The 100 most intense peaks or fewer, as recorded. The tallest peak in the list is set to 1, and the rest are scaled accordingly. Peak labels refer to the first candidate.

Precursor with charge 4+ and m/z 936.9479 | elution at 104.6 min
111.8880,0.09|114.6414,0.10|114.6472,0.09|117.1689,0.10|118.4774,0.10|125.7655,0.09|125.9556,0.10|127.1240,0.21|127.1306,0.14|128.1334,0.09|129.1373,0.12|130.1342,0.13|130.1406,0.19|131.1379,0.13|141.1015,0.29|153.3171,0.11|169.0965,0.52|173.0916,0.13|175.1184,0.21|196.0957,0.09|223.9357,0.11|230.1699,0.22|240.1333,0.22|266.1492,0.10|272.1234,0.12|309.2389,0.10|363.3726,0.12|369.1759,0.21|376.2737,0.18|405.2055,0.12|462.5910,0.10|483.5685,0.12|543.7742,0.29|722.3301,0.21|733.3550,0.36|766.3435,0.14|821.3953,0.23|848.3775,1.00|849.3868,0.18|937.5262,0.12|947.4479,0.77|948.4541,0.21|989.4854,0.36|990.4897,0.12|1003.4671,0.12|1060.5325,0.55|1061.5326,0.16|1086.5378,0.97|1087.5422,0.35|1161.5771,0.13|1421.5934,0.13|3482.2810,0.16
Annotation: 175.1184: y1+ +R; 405.2055: y3+ +TE; 722.3301: y6+ +SET; 821.3953: y7+ +V; 989.4854: y9+ +PA; 1086.5378: y10+ +P; 543.7742: y10++; 733.3550: b5+; 848.3775: b6+ +D; 947.4479: b7+ +V; 1060.5325: b8+ +L; 1161.5771: b9+ +T; 141.1015: internal-PA-CO; 169.0965: internal-PA; 240.1333: internal-PAA; 266.1492: internal-PPA; 272.1234: internal-AAE; 369.1759: internal-PAAE; 230.1699: tag ion; 127.1240: reporter ion; 127.1306: reporter ion; 128.1334: reporter ion; 129.1373: reporter ion; 130.1342: reporter ion; 130.1406: reporter ion; 131.1379: reporter ion; 849.3868: b6+ iso1; 948.4541: b7+ iso1; 990.4897: y9+ iso1; 1061.5326: b8+ iso1; 1087.5422: y10+ iso1
Peptide call: (tmt)-GTTEDDVLTGQVEEQC(cam)VPAAEAEPPAVSETTER (high, 90%)
Modifications: a TMT 6/10/11-plex tag on the N-terminus and carbamidomethylation on C16
Calculated monoisotopic mass: 3743.7523 Da
Precursor mass error: +2.7 ppm
Share of listed intensity explained: 79%
Backbone bonds with an ion: 11 of 32
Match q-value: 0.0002
Protein: Protein TASOR (TASOR, Q9UK61)
Protein's organism: Homo sapiens

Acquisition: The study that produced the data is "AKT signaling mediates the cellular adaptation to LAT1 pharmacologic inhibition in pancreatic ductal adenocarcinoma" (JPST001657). Organism of origin: Homo sapiens. Digestion: trypsin. Instrument used: Q Exactive.